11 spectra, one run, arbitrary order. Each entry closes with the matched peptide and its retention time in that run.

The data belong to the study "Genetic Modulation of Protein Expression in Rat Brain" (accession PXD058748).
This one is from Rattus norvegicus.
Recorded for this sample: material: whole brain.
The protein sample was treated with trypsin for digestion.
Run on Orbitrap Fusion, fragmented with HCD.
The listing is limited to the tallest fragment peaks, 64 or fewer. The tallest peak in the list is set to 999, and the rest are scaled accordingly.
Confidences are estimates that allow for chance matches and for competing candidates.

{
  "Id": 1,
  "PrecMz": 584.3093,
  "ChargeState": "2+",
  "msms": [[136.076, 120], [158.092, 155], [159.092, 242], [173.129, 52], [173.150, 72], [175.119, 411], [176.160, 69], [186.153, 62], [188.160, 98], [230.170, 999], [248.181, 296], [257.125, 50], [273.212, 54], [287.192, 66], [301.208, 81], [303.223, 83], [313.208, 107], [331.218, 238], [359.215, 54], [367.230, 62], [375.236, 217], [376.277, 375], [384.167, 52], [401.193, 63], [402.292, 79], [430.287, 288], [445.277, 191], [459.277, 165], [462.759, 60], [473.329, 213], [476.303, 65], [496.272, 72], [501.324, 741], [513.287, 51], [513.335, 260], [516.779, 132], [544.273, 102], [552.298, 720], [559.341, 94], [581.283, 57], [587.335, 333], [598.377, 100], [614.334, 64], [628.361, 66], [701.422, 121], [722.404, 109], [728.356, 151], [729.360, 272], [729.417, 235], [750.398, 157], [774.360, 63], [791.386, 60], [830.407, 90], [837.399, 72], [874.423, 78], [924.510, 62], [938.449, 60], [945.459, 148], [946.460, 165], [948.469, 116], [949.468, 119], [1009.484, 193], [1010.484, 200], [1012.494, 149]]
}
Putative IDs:
#1 [+229.1629]-TQQYWGR | high
Peak assignments: 230.17 (cleaved tag) | 175.12 (y1) | 587.34 (b3) | 159.09 (immonium W) | 331.22 (b1) | 459.28 (b2) | 750.40 (b4) | 158.09 (y1-17) | 136.08 (immonium Y) | 722.40 (a4) | 559.34 (a3) | 303.22 (a1) | 837.40 (y6) | 401.19 (y3-17) | 581.28 (y4)
Apparently also in the isolation window: [+229.1629]-TVAPMPPAQDHK[+229.1629]/3 at m/z 584.00, with 376.28 (y1) | 430.29 (b2) | 501.32 (b3) | 513.34 (y2) | 598.38 (b4) | 628.36 (y3) | 729.42 (b5) | 924.51 (y6)
RT (min): 19.6

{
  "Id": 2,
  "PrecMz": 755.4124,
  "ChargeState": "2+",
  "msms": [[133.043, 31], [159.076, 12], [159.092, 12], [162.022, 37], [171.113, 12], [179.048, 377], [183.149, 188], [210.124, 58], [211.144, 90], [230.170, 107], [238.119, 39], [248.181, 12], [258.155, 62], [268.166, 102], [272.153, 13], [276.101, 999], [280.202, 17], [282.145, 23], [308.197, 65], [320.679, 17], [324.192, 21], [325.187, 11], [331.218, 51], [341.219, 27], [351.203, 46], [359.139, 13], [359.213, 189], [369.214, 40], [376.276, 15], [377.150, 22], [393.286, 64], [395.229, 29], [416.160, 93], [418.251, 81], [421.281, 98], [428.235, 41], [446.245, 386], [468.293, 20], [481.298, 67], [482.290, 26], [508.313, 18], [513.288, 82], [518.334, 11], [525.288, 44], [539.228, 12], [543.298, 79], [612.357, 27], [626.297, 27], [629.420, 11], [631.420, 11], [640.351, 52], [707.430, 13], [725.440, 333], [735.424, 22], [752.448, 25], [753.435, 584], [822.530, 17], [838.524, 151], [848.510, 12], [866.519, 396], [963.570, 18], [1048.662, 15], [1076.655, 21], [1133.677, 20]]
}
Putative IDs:
#1 [+229.1629]-ESPPLLPLGTPC[+57.0215] | high
Peak assignments: 276.10 (y2) | 753.44 (b5) | 866.52 (b6) | 446.25 (b2) | 179.05 (y1) | 725.44 (a5) | 359.21 (b1) | 183.15 (int(PL-28)) | 838.52 (a6) | 230.17 (cleaved tag) | 268.17 (int(PLG)) | 421.28 (int(PPLL)) | 416.16 (y4-18) | 211.14 (int(PL)) | 418.25 (a2) | 543.30 (b3) | 308.20 (int(PPL)) | 640.35 (b4) | 331.22 (a1) | 525.29 (b3-18) | 428.24 (b2-18) | 369.21 (int(PLGT)) | 133.04 (immonium C(cam)) | 395.23 (int(SPPL)) | 626.30 (y6-18) | 612.36 (a4) | 282.15 (int(SPP)) | 735.42 (b5-18) | 377.15 (y3) | 1076.66 (b8) | 1133.68 (b9) | 963.57 (b7) | 1048.66 (a8) | 359.14 (y3-18) | 848.51 (b6-18) | 171.11 (int(LG)) | 159.08 (int(GT)) | 518.33 (int(PPLLP)) | 631.42 (int(PPLLPL))
RT (min): 49.0

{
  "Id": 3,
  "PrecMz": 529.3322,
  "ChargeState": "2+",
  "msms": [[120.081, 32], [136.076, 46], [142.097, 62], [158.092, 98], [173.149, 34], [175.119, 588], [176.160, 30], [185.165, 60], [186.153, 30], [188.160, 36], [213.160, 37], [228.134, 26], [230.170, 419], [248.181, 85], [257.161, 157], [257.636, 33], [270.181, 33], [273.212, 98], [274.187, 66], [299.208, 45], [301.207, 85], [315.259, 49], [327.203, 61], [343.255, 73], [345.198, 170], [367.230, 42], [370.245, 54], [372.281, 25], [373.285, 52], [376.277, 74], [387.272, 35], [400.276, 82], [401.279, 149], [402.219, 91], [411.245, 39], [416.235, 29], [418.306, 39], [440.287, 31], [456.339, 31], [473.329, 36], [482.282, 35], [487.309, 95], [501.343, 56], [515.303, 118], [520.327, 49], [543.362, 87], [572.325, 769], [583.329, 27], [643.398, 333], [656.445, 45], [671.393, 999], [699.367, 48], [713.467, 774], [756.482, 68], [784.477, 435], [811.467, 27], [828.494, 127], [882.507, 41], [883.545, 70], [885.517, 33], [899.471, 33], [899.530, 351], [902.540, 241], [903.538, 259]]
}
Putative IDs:
#1 [+229.1629]-DGLGVIVR | high
Peak assignments: 671.39 (b5) | 713.47 (y7) | 572.33 (b4) | 175.12 (y1) | 784.48 (b6) | 230.17 (cleaved tag) | 643.40 (a5) | 345.20 (b1) | 257.16 (y2-17) | 515.30 (b3) | 158.09 (y1-17) | 487.31 (a3) | 402.22 (b2) | 543.36 (y5) | 883.55 (b7) | 756.48 (a6) | 274.19 (y2) | 327.20 (int(GLGV)) | 185.17 (int(VI-28)) | 370.25 (y3-17) | 520.33 (precursor-18(2+)) | 656.45 (y6) | 213.16 (int(VI)) | 387.27 (y3) | 270.18 (int(LGV)) | 228.13 (int(GLG))
RT (min): 29.6

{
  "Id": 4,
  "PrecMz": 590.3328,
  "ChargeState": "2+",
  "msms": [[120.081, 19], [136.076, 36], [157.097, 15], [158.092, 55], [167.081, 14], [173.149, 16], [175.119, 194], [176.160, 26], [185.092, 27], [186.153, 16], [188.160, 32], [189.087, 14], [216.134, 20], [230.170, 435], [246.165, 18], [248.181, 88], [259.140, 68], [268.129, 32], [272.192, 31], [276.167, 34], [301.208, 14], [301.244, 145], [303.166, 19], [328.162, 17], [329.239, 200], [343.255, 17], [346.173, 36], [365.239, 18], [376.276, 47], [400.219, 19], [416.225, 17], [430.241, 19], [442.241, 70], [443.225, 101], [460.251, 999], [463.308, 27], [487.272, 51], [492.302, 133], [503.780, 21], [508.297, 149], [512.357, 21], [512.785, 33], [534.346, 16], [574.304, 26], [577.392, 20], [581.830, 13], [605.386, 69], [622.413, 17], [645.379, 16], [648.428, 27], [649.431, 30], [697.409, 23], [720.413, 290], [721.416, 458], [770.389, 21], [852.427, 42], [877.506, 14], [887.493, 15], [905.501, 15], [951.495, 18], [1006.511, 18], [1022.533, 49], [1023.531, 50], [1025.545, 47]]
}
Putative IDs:
#1 [+229.1629]-VYLDPSTR | high
Peak assignments: 460.25 (y4) | 230.17 (cleaved tag) | 720.41 (b4) | 329.24 (b1) | 175.12 (y1) | 301.24 (a1) | 492.30 (b2) | 443.23 (y4-17) | 442.24 (y4-18) | 605.39 (b3) | 259.14 (y2-17) | 158.09 (y1-17) | 136.08 (immonium Y) | 346.17 (y3-17) | 276.17 (y2) | 185.09 (int(PS)) | 577.39 (a3) | 157.10 (int(PS-28)) | 189.09 (int(ST)) | 167.08 (int(PS-18))
RT (min): 25.4

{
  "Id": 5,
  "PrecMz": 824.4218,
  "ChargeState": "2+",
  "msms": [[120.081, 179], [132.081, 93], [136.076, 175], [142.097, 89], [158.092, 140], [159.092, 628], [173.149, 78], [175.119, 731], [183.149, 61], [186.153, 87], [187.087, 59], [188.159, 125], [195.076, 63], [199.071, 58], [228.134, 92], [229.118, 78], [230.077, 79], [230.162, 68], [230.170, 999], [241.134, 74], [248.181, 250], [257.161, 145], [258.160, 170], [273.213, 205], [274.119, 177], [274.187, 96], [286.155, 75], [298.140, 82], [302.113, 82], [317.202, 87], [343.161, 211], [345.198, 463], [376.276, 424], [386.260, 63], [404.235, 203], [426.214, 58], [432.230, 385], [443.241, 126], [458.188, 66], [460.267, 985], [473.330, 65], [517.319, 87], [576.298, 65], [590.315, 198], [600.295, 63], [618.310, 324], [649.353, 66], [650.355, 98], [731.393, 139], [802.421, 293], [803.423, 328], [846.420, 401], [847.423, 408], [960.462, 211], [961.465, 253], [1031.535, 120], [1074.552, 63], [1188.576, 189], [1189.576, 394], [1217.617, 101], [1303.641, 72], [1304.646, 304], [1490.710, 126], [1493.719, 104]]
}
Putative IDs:
#1 [+229.1629]-DSWLDNIDWVR | high
Peak assignments: 230.17 (cleaved tag) | 460.27 (y3) | 175.12 (y1) | 159.09 (immonium W) | 345.20 (b1) | 847.42 (b5 iso1) | 846.42 (b5) | 432.23 (b2) | 618.31 (b3) | 802.42 (y6) | 961.47 (b6 iso1) | 343.16 (int(LDN)) | 960.46 (b6) | 404.24 (a2) | 590.32 (a3) | 1188.58 (b8) | 274.12 (int(SW)) | 258.16 (int(WV-28)) | 257.16 (y2-17) | 158.09 (y1-17) | 731.39 (b4) | 443.24 (y3-17) | 274.19 (y2) | 228.13 (int(NI)) | 317.20 (a1) | 302.11 (int(DW)) | 230.08 (int(DN)) | 229.12 (int(LD)) | 286.16 (int(WV)) | 1303.64 (y10) | 458.19 (int(DNID)) | 600.30 (b3-18)
RT (min): 56.3

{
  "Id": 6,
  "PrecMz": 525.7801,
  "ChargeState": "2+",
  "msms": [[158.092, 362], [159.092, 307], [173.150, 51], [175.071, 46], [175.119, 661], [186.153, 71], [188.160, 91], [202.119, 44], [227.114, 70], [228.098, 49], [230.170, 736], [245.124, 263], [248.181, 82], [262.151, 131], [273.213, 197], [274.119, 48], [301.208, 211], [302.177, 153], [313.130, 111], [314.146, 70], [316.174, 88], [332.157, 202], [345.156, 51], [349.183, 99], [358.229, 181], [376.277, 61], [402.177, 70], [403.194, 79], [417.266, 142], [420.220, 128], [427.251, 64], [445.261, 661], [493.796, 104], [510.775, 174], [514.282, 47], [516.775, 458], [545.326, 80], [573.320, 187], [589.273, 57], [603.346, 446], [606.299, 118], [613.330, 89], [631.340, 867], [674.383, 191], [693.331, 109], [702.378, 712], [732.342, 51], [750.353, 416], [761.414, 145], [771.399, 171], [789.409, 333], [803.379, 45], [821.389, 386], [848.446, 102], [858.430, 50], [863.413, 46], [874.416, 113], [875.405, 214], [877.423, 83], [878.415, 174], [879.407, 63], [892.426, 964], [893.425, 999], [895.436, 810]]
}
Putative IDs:
#1 [+229.1629]-AGSWASSR | high
Peak assignments: 631.34 (b4) | 230.17 (cleaved tag) | 702.38 (b5) | 175.12 (y1) | 445.26 (b3) | 516.78 (precursor-18(2+)) | 603.35 (a4) | 750.35 (y7) | 158.09 (y1-17) | 789.41 (b6) | 159.09 (immonium W) | 245.12 (y2-17) | 301.21 (b1) | 332.16 (y3-17) | 273.21 (a1) | 674.38 (a5) | 358.23 (b2) | 771.40 (b6-18) | 761.41 (a6) | 417.27 (a3) | 262.15 (y2) | 420.22 (y4) | 606.30 (y5) | 693.33 (y6) | 349.18 (y3) | 613.33 (b4-18) | 403.19 (y4-17) | 402.18 (int(GSWA)) | 427.25 (b3-18) | 589.27 (y5-17) | 345.16 (int(SWA)) | 732.34 (y7-18) | 858.43 (b7-18) | 274.12 (int(SW)) | 175.07 (int(SS))
RT (min): 15.1

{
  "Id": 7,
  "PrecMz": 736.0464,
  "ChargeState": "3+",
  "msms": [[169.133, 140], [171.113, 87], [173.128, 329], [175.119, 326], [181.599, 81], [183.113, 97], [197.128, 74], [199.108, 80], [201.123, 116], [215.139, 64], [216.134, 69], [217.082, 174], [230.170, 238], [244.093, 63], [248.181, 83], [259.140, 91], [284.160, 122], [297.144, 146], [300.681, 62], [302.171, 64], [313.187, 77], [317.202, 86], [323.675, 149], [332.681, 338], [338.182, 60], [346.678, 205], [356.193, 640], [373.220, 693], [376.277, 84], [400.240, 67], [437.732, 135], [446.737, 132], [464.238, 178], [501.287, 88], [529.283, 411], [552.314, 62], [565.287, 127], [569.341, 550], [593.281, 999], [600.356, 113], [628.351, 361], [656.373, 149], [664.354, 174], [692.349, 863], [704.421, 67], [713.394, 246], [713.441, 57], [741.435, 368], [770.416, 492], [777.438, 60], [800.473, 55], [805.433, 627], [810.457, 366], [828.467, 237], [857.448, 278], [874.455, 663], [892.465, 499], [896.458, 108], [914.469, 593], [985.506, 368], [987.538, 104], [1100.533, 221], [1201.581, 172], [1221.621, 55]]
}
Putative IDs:
#1 [+229.1629]-SM[+15.9949]EVLSITDAGSGGSPVPTR | high
Peak assignments: 593.28 (b3) | 692.35 (b4) | 373.22 (y3) | 874.46 (b6-18) | 356.19 (y3-17) | 805.43 (b5) | 914.47 (y10) | 569.34 (y5) | 892.47 (b6) | 770.42 (y8) | 529.28 (b3-64) | 985.51 (y11) | 741.44 (b5-64) | 628.35 (b4-64) | 173.13 (int(LS-28)) | 175.12 (y1) | 857.45 (y9) | 713.39 (y7) | 230.17 (cleaved tag) | 828.47 (b6-64) | 1100.53 (y12) | 464.24 (b2) | 217.08 (int(TD)) | 664.35 (a4) | 1201.58 (y13) | 656.37 (y6) | 169.13 (int(PV-28)) | 565.29 (a3) | 284.16 (int(SPV)) | 201.12 (int(LS)) | 896.46 (y10-18) | 987.54 (b7-18) | 183.11 (int(LS-18)) | 259.14 (y2-17) | 171.11 (int(PT-28)) | 317.20 (b1) | 199.11 (int(PT)) | 197.13 (int(PV)) | 400.24 (b2-64) | 302.17 (int(SIT)) | 215.14 (int(IT)) | 244.09 (int(DAG)) | 552.31 (y5-17) | 777.44 (a5) | 1221.62 (b9)
RT (min): 35.2

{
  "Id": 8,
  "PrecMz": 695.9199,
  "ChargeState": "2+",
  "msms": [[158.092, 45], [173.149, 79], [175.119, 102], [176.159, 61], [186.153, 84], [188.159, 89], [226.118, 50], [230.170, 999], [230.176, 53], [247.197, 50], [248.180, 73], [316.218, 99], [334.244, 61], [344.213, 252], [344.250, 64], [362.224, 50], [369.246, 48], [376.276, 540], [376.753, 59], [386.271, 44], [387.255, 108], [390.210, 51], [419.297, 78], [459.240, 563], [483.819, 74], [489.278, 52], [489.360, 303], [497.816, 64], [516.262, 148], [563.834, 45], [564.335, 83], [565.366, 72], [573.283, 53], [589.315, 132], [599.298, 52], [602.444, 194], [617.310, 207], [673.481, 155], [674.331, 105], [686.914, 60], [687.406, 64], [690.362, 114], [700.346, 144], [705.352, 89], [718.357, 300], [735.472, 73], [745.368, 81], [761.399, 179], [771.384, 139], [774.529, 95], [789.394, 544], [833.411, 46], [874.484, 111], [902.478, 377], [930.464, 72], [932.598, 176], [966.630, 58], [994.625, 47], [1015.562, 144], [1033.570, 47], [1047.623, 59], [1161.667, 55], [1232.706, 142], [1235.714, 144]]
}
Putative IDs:
#1 [+229.1629]-NDGTTALLK[+229.1629] | high
Peak assignments: 230.17 (cleaved tag) | 459.24 (b2) | 789.39 (b6) | 376.28 (y1) | 902.48 (b7) | 489.36 (y2) | 718.36 (b5) | 344.21 (b1) | 617.31 (b4) | 602.44 (y3) | 761.40 (a6) | 932.60 (y7) | 673.48 (y4) | 516.26 (b3) | 700.35 (b5-18) | 1015.56 (b8) | 771.38 (b6-18) | 589.32 (a4) | 690.36 (a5) | 874.48 (a7) | 316.22 (a1) | 774.53 (y5) | 687.41 (precursor-17(2+)) | 686.91 (precursor-18(2+)) | 1047.62 (y8) | 599.30 (b4-18)
RT (min): 27.4

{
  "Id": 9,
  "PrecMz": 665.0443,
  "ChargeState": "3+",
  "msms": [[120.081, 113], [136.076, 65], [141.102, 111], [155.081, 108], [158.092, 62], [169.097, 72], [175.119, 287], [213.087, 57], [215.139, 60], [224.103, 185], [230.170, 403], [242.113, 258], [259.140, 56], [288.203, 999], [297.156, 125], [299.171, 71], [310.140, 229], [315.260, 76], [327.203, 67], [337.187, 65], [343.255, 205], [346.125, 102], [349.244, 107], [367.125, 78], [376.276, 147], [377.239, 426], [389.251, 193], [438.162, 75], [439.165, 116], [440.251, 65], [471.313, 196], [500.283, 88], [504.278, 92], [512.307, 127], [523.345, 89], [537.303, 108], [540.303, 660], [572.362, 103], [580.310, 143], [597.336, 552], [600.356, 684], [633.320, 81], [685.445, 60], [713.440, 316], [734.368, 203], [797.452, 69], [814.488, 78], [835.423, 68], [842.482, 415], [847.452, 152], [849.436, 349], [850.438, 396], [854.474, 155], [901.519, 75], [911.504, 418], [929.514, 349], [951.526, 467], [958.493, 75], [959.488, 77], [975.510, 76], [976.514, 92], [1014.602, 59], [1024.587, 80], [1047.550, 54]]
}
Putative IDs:
#1 [+229.1629]-IQELESLPGSLPPDLR | high
Peak assignments: 288.20 (y2) | 600.36 (b3) | 597.34 (y5) | 951.53 (y9) | 911.50 (b6-18) | 842.48 (b5) | 230.17 (cleaved tag) | 929.51 (b6) | 713.44 (b4) | 175.12 (y1) | 242.11 (int(PGS)) | 310.14 (int(PPD)) | 343.26 (b1) | 471.31 (b2) | 224.10 (int(PGS-18)) | 854.47 (y8) | 580.31 (y5-17) | 155.08 (int(PG)) | 572.36 (a3) | 500.28 (y4) | 1024.59 (b7-18) | 814.49 (a5) | 315.26 (a1) | 901.52 (a6) | 299.17 (y5(2+)) | 797.45 (y7) | 158.09 (y1-17) | 685.45 (a4) | 213.09 (int(PD))
RT (min): 53.8

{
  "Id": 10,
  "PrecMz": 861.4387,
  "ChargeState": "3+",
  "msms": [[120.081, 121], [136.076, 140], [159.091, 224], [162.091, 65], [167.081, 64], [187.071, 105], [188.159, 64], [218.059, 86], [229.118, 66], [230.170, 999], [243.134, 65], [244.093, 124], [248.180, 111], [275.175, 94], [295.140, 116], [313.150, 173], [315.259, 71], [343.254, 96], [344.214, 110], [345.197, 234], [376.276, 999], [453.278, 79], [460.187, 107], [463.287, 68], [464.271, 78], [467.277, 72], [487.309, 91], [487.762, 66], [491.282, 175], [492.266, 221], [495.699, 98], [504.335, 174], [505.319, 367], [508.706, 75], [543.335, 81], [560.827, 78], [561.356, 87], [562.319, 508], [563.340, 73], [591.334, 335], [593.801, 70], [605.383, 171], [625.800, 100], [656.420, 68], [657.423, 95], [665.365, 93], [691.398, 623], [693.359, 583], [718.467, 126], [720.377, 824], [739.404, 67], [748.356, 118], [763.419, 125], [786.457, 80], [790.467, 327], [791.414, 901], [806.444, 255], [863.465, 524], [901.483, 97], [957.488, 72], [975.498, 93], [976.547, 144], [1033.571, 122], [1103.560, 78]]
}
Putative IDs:
#1 [+229.1629]-DFVEAPSQM[+15.9949]LENWVWEK[+229.1629] | high
Peak assignments: 376.28 (y1) | 230.17 (cleaved tag) | 791.41 (b5) | 720.38 (b4) | 691.40 (y3) | 505.32 (y2) | 591.33 (b3) | 790.47 (y4) | 345.20 (b1) | 159.09 (immonium W) | 492.27 (b2) | 313.15 (int(PSQ)) | 976.55 (y5) | 763.42 (a5) | 244.09 (int(EN)) | 120.08 (immonium F) | 295.14 (int(PSQ-18)) | 460.19 (int(PSQM[+15.9949])) | 975.50 (b7) | 487.31 (y2-18) | 1103.56 (b8) | 464.27 (a2) | 563.34 (a3) | 957.49 (b7-18) | 229.12 (int(VE)) | 243.13 (int(LE))
RT (min): 60.0

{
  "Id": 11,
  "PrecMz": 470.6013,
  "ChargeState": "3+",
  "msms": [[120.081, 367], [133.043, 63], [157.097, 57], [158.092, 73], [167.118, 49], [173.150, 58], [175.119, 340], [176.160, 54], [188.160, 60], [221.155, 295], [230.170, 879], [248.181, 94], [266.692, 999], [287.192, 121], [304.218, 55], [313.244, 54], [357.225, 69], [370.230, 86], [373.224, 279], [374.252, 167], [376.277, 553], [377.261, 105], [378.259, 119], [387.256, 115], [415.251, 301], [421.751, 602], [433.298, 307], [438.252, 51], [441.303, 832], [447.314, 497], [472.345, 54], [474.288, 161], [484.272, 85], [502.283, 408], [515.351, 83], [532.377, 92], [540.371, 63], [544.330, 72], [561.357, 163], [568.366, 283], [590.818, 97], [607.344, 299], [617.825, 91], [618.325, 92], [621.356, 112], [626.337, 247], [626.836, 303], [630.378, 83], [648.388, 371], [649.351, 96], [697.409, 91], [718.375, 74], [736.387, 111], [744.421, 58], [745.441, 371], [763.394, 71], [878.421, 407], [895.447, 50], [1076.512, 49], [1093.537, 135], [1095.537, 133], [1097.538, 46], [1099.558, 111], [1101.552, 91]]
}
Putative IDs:
#1 [+229.1629]-GQSFNDK[+229.1629]R | high
Peak assignments: 266.69 (y2(2+)) | 230.17 (cleaved tag) | 502.28 (b3) | 878.42 (b6) | 120.08 (immonium F) | 175.12 (y1) | 415.25 (b2) | 474.29 (a3) | 287.19 (b1) | 387.26 (a2) | 621.36 (a4) | 649.35 (b4) | 532.38 (y2) | 484.27 (b3-18) | 515.35 (y2-17) | 630.38 (y3-17) | 158.09 (y1-17) | 763.39 (b5) | 744.42 (y4-17)
RT (min): 12.1